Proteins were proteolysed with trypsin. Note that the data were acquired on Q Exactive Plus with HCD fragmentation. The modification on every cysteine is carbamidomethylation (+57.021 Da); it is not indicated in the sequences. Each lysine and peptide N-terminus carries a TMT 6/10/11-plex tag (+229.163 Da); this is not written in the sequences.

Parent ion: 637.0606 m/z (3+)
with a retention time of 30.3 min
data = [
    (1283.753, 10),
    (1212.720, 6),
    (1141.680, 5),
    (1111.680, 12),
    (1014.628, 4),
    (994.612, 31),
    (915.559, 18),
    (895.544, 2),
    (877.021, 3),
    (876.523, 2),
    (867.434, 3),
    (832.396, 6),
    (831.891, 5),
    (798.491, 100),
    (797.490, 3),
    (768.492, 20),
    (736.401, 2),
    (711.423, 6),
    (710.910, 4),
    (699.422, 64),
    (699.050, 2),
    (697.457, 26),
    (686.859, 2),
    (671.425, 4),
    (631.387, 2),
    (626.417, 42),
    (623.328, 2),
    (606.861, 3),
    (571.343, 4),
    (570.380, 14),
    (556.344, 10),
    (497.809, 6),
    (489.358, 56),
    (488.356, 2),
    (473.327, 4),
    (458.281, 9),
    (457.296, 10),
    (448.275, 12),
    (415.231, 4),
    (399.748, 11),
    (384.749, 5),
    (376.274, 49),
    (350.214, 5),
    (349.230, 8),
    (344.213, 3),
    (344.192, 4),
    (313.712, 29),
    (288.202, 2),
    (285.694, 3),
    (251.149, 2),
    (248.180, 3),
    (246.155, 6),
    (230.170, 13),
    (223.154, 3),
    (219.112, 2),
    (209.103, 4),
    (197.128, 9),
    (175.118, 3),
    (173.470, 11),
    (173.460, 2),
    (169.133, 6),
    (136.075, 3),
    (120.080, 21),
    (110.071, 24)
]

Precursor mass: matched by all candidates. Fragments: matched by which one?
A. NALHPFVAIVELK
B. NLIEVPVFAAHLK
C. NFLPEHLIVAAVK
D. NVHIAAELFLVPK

Answer: B (NLIEVPVFAAHLK).

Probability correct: 99%
Fragment annotation: 110.07 [imm(H)] | 120.08 [imm(F)] | 169.13 [int. VP-CO] | 197.13 [int. VP] | 209.10 [int. AH] | 219.11 [int. FA] | 223.15 [int. HL-CO] | 230.17 [whole tag] | 251.15 [int. HL] | 313.71 [y3^2] | 344.21 [b1] | 349.23 [y4^2] | 376.27 [y1] | 384.75 [y5^2] | 415.23 [int. PVFA] | 457.30 [b2] | 458.28 [y6^2] | 489.36 [y2] | 556.34 [y8^2] | 570.38 [b3] | 623.33 [int. PVFAAH] | 626.42 [y3] | 631.39 [precursor-NH3^3] | 671.43 [a4] | 697.46 [y4] | 699.42 [b4] | 710.91 [b11^2] | 768.49 [y5] | 798.49 [b5] | 895.54 [b6] | 915.56 [y6] | 994.61 [b7] | 1014.63 [y7] | 1111.68 [y8] | 1141.68 [b8] | 1212.72 [b9] | 1283.75 [b10]